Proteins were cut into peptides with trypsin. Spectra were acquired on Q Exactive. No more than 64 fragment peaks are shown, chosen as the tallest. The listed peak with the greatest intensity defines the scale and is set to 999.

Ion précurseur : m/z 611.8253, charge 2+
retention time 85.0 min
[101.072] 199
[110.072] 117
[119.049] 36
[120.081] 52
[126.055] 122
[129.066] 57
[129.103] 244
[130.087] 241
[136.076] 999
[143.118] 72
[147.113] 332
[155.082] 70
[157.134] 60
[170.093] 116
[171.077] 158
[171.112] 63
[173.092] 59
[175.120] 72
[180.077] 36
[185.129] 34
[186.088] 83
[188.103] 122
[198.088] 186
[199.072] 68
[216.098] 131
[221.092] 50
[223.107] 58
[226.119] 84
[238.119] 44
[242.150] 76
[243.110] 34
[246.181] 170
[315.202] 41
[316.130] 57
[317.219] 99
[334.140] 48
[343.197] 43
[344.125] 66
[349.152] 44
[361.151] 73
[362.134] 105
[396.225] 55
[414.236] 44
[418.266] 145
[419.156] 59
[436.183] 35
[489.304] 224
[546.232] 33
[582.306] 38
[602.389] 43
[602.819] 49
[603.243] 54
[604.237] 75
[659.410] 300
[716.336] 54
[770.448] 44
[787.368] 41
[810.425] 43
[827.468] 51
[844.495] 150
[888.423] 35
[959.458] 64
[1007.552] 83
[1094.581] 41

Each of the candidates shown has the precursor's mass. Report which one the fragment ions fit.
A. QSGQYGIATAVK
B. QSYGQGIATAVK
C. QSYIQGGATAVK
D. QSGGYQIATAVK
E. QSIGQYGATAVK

Selected: B, QSYGQGIATAVK. Matching b and y ions: 10 for A, 12 for B, 9 for C, 9 for D and 8 for E.

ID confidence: almost certain, 99%
Peak assignments: a1 101.072; y1-18 129.103; y1-17 130.087; imm. Y 136.076; internal-GI-28 143.118; y1 147.113; internal-AT-18 155.082; internal-IA-28 157.134; internal-GI 171.112; internal-AT 173.092; internal-IA 185.129; internal-GQ 186.088; a2 188.103; b2-18 198.088; b2-17 199.072; b2 216.098; internal-YG 221.092; internal-GIA 242.150; internal-GQG 243.110; y2 246.181; y3 317.219; internal-GIAT 343.197; internal-YGQ 349.152; b3-18 361.151; b3-17 362.134; y9-17^2+ 414.236; y4 418.266; b4-17 419.156; b4 436.183; y5 489.304; b5-18 546.232; y6 602.389; p-18^2+ 602.819; b6-17 604.237; y7 659.410; b7-18 716.336; y8-17 770.448; b8-18 787.368; y9-17 827.468; y9 844.495; b9-18 888.423; b10-18 959.458; y10 1007.552; y11 1094.581